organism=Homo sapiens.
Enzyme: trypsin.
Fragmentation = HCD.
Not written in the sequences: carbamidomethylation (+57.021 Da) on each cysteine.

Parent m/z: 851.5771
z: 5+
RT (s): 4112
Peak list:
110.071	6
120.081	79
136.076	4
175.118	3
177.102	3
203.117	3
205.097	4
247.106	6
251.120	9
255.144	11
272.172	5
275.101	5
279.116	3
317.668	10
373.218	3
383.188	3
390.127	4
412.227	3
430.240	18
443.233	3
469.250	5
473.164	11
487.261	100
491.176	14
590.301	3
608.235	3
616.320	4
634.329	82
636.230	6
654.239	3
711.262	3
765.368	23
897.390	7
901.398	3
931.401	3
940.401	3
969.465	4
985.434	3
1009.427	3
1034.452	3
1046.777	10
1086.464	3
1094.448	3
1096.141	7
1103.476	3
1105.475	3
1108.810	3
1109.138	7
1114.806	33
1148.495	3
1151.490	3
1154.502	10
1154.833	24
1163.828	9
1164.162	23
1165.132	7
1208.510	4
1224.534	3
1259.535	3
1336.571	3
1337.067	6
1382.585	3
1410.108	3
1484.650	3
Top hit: (pyro)-QYDTYGEEGLKDGHQSSHGDIFSHFFGDFGFMFGGTPR
Certainty: very likely
Modified residues: cyclisation to pyroglutamate on the N-terminus
Precursor error: +4.8 ppm
Intensity explained: 82%
Bond coverage: 19 of 37
Taxon: Homo sapiens
Observed mass: 4252.849 Da
Residues the ladder does not order: Q1-Y2, E7-D12, G13-D20, I21-H24, F26-D28
Interpreted peaks:
| m/z | ion |
|---|---|
| 110.071 | imm. H |
| 120.081 | imm. F |
| 136.076 | imm. Y |
| 175.118 | y1 |
| 177.102 | int(FG-28) |
| 205.097 | int(FG) |
| 247.106 | a2 |
| 251.120 | int(FM-28) |
| 255.144 | y2-17 |
| 272.172 | y2 |
| 275.101 | b2 |
| 279.116 | int(FM) |
| 317.668 | y6(2+) |
| 373.218 | y3 |
| 383.188 | y7(2+) |
| 390.127 | b3 |
| 412.227 | y4-18 |
| 430.240 | y4 |
| 469.250 | y5-18 |
| 473.164 | b4-18 |
| 487.261 | y5 |
| 491.176 | b4 |
| 616.320 | y6-18 |
| 634.329 | y6 |
| 636.230 | b5-18 |
| 654.239 | b5 |
| 711.262 | b6 |
| 765.368 | y7 |
| 940.401 | b25(3+) |
| 969.465 | y9 |
| 1046.777 | b28(3+) |
| 1094.448 | b20(2+) |
| 1114.806 | b30(3+) |
| 1163.828 | b31(3+) |
| 1164.162 | b31(3+) 13C |
| 1259.535 | b23-17(2+) |
| 1336.571 | b24(2+) |
| 1337.067 | b24(2+) 13C |
| 1382.585 | b12 |
| 1410.108 | b25(2+) |